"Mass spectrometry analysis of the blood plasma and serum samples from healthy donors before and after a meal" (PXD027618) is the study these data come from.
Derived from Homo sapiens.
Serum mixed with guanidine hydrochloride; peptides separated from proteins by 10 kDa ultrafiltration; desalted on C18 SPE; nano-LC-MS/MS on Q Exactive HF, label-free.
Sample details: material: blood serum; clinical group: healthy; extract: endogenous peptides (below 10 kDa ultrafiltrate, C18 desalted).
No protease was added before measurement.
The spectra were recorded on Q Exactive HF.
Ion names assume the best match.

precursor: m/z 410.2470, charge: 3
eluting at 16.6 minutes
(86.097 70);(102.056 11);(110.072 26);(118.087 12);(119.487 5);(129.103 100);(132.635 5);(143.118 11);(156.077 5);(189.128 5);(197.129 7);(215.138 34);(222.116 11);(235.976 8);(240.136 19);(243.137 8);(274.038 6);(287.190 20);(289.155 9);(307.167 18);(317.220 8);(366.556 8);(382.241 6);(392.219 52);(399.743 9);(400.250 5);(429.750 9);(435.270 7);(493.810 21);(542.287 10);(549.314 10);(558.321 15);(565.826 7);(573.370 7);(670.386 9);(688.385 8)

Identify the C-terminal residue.
Valine (V).

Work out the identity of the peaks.
imm(L/I) 86.097
a2+ 215.138
y10++ 493.810
y6++ 287.190
y11++ 558.321
y1+ 118.087
imm(E) 102.056
y11-H2O++ 549.314
y7-H2O+ 670.386
y9++ 429.750
b2+ 243.137
y3+ 317.220
y6+ 573.370

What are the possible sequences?
LEKGLDGAKKAV (prob. 99%)

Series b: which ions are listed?
b2.

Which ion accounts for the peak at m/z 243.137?
The peak at m/z 243.137 is the ion b2+, which here means the first 2 residues (LE), charge 1+.